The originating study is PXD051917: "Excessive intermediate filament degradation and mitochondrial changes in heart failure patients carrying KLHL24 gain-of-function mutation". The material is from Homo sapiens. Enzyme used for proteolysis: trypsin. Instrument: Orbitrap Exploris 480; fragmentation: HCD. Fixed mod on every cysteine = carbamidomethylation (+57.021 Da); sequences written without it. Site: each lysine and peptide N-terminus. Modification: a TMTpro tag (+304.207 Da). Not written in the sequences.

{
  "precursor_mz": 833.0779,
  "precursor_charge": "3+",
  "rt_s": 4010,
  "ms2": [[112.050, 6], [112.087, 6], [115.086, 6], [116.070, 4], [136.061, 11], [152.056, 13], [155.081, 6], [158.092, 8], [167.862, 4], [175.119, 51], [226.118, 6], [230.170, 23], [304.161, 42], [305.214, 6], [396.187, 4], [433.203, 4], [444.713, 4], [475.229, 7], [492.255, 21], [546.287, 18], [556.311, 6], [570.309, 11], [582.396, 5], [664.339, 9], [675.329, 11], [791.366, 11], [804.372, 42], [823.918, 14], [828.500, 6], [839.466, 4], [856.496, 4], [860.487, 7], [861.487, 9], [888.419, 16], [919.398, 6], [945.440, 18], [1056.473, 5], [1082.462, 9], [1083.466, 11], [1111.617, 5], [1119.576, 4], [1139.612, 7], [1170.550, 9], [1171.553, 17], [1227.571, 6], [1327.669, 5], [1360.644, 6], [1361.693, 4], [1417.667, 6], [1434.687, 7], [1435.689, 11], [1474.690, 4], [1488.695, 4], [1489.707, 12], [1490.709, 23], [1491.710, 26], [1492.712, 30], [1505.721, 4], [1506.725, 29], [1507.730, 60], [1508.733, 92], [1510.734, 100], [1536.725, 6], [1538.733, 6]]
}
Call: RGPP[+15.9949]GAPGEMGPQGPP[+15.9949]GEP[+15.9949]GFR
Assignment confidence: 0.35
Runners-up: n/a
Observed mass: 2496.212 Da
Peaks accounted for: 175.119 y1, 492.255 y4, 945.440 y9, 888.419 y8, 791.366 y7, 570.309 b9 2+, 1170.550 y11, 664.339 b11 2+, 158.092 y1-NH3, 1139.612 b9, 475.229 y4-NH3, 226.118 int. GAP, 1227.571 y12, 828.500 a6, 112.087 imm(R-NH3), 305.214 intact tag, 1327.669 b11, 1056.473 y10-NH3, 1111.617 a9, 444.713 y8 2+, 856.496 b6, 839.466 b6-NH3, 396.187 y7 2+